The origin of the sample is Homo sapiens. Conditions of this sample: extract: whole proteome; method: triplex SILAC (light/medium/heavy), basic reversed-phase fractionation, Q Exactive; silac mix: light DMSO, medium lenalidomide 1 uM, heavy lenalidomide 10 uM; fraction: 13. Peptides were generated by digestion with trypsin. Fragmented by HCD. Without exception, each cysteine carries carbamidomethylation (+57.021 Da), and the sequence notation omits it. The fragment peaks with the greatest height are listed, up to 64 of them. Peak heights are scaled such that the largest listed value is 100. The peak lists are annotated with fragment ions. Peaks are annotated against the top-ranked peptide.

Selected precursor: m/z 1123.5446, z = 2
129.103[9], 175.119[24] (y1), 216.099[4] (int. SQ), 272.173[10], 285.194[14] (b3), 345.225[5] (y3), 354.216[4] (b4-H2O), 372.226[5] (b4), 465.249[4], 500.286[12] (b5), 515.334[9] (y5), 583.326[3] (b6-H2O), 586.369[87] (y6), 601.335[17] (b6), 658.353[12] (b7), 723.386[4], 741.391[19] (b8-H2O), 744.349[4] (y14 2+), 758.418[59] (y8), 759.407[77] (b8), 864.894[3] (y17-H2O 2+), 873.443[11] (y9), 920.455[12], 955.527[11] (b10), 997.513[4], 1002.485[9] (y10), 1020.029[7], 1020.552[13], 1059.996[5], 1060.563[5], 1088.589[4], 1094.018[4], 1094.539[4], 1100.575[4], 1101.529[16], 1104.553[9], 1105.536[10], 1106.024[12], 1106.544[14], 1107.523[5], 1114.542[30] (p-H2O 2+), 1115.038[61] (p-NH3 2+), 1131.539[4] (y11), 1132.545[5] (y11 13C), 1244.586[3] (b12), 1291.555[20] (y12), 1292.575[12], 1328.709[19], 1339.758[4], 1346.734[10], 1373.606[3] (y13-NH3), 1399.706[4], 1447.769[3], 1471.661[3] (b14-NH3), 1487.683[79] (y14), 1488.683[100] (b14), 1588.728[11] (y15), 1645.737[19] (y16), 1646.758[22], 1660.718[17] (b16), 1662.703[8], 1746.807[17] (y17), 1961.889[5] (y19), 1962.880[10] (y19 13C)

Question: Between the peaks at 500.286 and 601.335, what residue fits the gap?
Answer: The residue matching the gap of 101.049 is threonine (T), residue mass 101.048.

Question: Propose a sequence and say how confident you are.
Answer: KGVSQTGTPVCEEDGDAGLGIR (confidence 99%)

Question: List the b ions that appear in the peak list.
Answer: b3, b4, b5, b6, b7, b8, b10, b12, b14 and b16.

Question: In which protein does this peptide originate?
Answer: TP53-binding protein 1 (TP53BP1, Q12888), residues 1365 to 1386.

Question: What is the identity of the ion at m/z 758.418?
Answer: m/z 758.418 corresponds to y8, i.e. the last 8 residues (GDAGLGIR), charge 1+.